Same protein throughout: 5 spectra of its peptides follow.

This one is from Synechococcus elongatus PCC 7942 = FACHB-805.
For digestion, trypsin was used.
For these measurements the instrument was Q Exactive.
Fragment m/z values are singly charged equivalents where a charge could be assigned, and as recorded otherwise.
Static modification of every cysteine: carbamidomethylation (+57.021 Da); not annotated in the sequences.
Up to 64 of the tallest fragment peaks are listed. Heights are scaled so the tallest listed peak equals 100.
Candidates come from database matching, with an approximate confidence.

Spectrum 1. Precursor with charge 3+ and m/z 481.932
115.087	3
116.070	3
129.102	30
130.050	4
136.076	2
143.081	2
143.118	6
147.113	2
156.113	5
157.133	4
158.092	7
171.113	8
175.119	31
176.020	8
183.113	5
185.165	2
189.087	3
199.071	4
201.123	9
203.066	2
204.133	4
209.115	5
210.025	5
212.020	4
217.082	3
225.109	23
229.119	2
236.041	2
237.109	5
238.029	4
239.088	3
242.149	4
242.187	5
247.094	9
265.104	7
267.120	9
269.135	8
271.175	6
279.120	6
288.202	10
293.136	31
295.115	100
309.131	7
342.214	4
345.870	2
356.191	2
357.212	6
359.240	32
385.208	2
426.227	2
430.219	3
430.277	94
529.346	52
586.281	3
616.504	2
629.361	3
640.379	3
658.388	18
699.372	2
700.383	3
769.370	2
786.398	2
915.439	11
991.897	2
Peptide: IKDLNDSEVAALR
P(correct): 0.95
Matched peaks:
int. AA-CO: 115.087
int. AA: 143.081
int. VA-CO: 143.118
y1-NH3: 158.092
int. VA: 171.113
y1: 175.119
int. SE-CO: 189.087
int. SE-H2O: 199.071
int. DL-CO: 201.123
int. DS: 203.066
int. SE: 217.082
int. DL: 229.119
int. VAA: 242.149
b2: 242.187
y2-NH3: 271.175
y2: 288.202
y3-NH3: 342.214
b3: 357.212
y3: 359.240
y4: 430.277
y5: 529.346
y6-H2O: 640.379
y6: 658.388
b6: 699.372
b7-NH3: 769.370
b7: 786.398
b8: 915.439

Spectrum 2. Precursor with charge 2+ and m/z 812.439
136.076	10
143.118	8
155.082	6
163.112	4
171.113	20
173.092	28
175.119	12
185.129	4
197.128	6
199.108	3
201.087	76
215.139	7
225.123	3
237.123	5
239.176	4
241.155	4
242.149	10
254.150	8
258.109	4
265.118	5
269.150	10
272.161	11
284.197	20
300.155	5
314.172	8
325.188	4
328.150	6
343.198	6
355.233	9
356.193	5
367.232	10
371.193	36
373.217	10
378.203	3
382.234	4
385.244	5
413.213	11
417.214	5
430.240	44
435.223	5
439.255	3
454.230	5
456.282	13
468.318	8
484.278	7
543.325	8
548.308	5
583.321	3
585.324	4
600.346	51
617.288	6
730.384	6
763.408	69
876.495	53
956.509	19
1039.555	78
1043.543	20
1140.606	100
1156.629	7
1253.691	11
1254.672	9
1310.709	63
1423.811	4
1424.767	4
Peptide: AEIGLTYIYGIGPTR
P(correct): 0.99
Matched peaks:
imm Y: 136.076
int. IG-CO: 143.118
int. GP: 155.082
int. IG: 171.113
a2: 173.092
y1: 175.119
int. LT-H2O: 197.128
int. PT: 199.108
b2: 201.087
int. LT: 215.139
int. TY-CO: 237.123
int. GLT-H2O: 254.150
int. TY: 265.118
int. GLT: 272.161
int. IGL: 284.197
int. EIG: 300.155
b3: 314.172
int. GIGP: 325.188
a4: 343.198
y3-NH3: 356.193
b4: 371.193
y3: 373.217
int. LTY: 378.203
int. IGLT: 385.244
y4-NH3: 413.213
y4: 430.240
int. GLTY: 435.223
a5: 456.282
b5: 484.278
y5: 543.325
y6-NH3: 583.321
b6: 585.324
y6: 600.346
b7-H2O: 730.384
y7: 763.408
y8: 876.495
y9: 1039.555
y10: 1140.606
y11: 1253.691
y12: 1310.709

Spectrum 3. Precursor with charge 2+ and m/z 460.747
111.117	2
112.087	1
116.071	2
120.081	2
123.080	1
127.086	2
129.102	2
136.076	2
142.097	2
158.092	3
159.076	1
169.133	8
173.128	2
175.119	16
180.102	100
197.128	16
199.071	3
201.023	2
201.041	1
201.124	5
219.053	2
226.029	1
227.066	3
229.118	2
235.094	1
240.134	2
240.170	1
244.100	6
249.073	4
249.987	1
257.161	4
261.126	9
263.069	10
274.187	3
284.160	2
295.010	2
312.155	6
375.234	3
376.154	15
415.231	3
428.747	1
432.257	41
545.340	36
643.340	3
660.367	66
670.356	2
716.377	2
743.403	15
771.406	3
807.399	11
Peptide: LM[Oxidation]DIGTVR
P(correct): 0.99
Matched peaks:
imm R-NH3: 112.087
y1-NH3: 158.092
int. GT: 159.076
int. TV-CO: 173.128
y1: 175.119
b2-CH4SO: 197.128
int. TV: 201.124
int. DI: 229.118
y2-NH3: 257.161
b2: 261.126
int. M[Oxidation]D: 263.069
y2: 274.187
b3-CH4SO: 312.155
y3: 375.234
b3: 376.154
y4-NH3: 415.231
p-CH4SO++: 428.747
y4: 432.257
y5: 545.340
y6-NH3: 643.340
y6: 660.367
y7-CH4SO: 743.403
y7: 807.399

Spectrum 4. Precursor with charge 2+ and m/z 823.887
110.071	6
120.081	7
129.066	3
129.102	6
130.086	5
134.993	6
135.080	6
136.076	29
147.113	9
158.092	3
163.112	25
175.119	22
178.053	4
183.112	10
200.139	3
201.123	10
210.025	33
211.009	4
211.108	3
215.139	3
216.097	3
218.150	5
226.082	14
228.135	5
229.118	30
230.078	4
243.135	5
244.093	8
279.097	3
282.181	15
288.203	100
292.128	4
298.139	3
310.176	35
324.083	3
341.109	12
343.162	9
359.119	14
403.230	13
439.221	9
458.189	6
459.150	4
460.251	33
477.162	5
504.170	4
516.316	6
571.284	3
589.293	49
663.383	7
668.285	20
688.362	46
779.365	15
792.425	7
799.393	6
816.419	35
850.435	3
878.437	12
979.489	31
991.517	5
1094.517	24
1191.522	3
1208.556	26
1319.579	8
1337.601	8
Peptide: [Gln->pyro-Glu]-QVVENDYQVEGDLR
P(correct): 0.99
Matched peaks:
imm Y: 136.076
y1-NH3: 158.092
y1: 175.119
a2: 183.112
int. QV-CO: 200.139
int. VE-CO: 201.123
b2: 211.108
int. EN-CO: 216.097
int. EN-H2O: 226.082
int. QV: 228.135
int. VE: 229.118
int. ND: 230.078
int. EN: 244.093
int. DY: 279.097
a3: 282.181
y2: 288.203
int. YQ: 292.128
b3: 310.176
int. END-H2O: 341.109
int. VEN: 343.162
int. END: 359.119
y3: 403.230
b4: 439.221
int. VEND: 458.189
y4: 460.251
y5-H2O: 571.284
y5: 589.293
b6: 668.285
y6: 688.362
y7-NH3: 799.393
y7: 816.419
y8: 979.489
y9: 1094.517
y10-NH3: 1191.522
y10: 1208.556
y11-H2O: 1319.579
y11: 1337.601

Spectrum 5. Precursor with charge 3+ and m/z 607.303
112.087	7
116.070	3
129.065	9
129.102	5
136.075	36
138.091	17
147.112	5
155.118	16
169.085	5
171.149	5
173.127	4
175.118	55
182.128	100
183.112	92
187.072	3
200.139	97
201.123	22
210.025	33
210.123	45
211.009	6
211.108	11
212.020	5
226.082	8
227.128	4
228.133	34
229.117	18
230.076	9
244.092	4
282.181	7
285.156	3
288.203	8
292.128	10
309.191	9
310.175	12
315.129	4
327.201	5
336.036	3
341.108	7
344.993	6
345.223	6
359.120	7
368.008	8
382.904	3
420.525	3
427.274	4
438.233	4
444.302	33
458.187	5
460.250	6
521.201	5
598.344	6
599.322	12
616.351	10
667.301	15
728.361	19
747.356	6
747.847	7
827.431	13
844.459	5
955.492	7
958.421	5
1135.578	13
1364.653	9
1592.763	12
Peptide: QVVENDYQVEGDLRR
P(correct): 0.99
Matched peaks:
imm R-NH3: 112.087
imm Y: 136.075
y1: 175.118
int. EG: 187.072
a2: 200.139
int. VE-CO: 201.123
b2-H2O: 210.123
b2-NH3: 211.108
int. EN-H2O: 226.082
b2: 228.133
int. VE: 229.117
int. ND: 230.076
int. EN: 244.092
int. YQ: 292.128
b3-H2O: 309.191
b3-NH3: 310.175
b3: 327.201
int. END-H2O: 341.108
int. END: 359.120
y3-NH3: 427.274
b4-H2O: 438.233
y3: 444.302
int. VEND: 458.187
int. NDYQ: 521.201
y5-H2O: 598.344
y5-NH3: 599.322
y5: 616.351
b6-H2O: 667.301
y6-NH3: 728.361
y12++: 747.356
y7-NH3: 827.431
y7: 844.459
y8-NH3: 955.492
b8-H2O: 958.421
y9: 1135.578
y11: 1364.653
y13: 1592.763

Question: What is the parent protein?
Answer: Small ribosomal subunit protein uS13 (rpsM, Q31L28).

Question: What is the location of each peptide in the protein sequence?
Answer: AEIGLTYIYGIGPTR (15-29), IKDLNDSEVAALR (45-57), QVVENDYQVEGDLR (58-71), QVVENDYQVEGDLRR (58-72), LMDIGTVR (81-88).

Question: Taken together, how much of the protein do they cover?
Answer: A total of 51 of 125 residues (41%).